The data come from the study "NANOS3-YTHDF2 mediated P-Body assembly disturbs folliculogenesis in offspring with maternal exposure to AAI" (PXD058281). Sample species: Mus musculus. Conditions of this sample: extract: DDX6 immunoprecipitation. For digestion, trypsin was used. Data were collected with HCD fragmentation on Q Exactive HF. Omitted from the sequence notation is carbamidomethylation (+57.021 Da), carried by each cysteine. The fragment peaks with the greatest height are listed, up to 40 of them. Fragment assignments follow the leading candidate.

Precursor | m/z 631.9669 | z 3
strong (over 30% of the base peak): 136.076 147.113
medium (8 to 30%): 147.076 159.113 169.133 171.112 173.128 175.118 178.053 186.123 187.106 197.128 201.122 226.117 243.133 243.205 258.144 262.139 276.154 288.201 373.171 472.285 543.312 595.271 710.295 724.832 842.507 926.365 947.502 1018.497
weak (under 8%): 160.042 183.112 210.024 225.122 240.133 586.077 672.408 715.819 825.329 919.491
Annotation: 147.113 = y1, 262.139 = y2, 595.271 = y5, 710.295 = y6, 825.329 = y7, 926.365 = y8, 724.832 = y13^2+, 373.171 = y3-H2O, 715.819 = y13-H2O^2+, 173.128 = internal-VT-CO, 183.112 = internal-VT-H2O, 186.123 = internal-GK, 201.122 = internal-VT, 136.076 = Imm-Y
Sequences that fit:
1) YPGKPPTQVTDN(+0.98)GFEDK - 90%
Formula: C84H124N20O30
Monoisotopic mass: 1892.8792 Da
Precursor error: -0.2 ppm
Order not fixed by the main ion series: Y1-K4, P5-V9, G13-E15